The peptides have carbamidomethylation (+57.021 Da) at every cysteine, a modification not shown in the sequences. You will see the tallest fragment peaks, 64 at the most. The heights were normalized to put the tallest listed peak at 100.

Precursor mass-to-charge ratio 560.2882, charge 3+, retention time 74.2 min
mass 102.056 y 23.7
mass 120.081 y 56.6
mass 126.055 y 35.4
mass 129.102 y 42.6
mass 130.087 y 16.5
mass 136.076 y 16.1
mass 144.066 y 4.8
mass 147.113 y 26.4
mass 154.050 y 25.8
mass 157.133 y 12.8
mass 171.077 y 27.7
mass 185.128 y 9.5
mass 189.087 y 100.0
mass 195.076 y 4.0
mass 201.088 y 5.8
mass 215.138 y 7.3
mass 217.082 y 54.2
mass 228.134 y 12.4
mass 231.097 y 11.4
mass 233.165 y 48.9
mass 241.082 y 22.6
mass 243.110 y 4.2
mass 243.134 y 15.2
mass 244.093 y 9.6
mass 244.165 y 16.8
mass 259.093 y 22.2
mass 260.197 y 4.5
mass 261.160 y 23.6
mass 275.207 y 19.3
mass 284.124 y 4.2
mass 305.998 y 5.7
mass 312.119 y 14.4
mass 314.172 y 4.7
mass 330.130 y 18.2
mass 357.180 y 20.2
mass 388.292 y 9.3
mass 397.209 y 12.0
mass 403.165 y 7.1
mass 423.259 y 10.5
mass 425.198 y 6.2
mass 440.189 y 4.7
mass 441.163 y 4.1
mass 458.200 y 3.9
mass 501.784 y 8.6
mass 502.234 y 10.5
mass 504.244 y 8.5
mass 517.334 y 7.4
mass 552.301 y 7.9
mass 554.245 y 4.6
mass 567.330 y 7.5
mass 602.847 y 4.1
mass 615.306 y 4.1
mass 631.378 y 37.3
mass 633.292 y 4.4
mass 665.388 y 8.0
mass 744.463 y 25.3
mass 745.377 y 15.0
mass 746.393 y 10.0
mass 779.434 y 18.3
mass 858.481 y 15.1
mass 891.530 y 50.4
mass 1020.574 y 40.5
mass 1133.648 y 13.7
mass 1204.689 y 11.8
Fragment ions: 147.113 = y1, 275.207 = y2, 388.292 = y3, 517.334 = y4, 631.378 = y5, 744.463 = y6, 891.530 = y7, 1020.574 = y8, 1133.648 = y9, 567.330 = y9^2, 1204.689 = y10, 602.847 = y10^2, 217.082 = b2, 129.102 = y1-18, 130.087 = y1-17, 501.784 = y8-18^2, 189.087 = a2, 157.133 = int AL-28, 185.128 = int AL, 201.088 = int EA, 215.138 = int LE-28, 228.134 = int IN, 231.097 = int EE-28, 233.165 = int FI-28, 241.082 = int EE-18, 243.134 = int LE, 244.093 = int NE, 259.093 = int EE, 261.160 = int FI, 312.119 = int EEA-18, 314.172 = int EAL, 330.130 = int EEA, 504.244 = int EFIN, 102.056 = immonium E, 120.081 = immonium F
Call: SEEEALEFINEIKK
Match confidence: very high, 99%
Lower-ranked matches: none found
Modifications: none
Chemical formula: C74H119N17O27
Intensity explained: 72%
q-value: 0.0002
Protein: YigZ family protein (CD630_07910, Q189Y5)
Residues whose order the peaks leave open: S1-E2

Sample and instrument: The specimen is from Clostridioides difficile 630. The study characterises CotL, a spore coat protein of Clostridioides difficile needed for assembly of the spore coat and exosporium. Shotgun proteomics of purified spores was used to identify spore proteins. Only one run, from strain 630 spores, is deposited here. Sample details: strain: 630; material: spores; extract: total spore proteins, urea 8 M. The protease used was trypsin. Note that the data were acquired on Q Exactive HF with HCD fragmentation.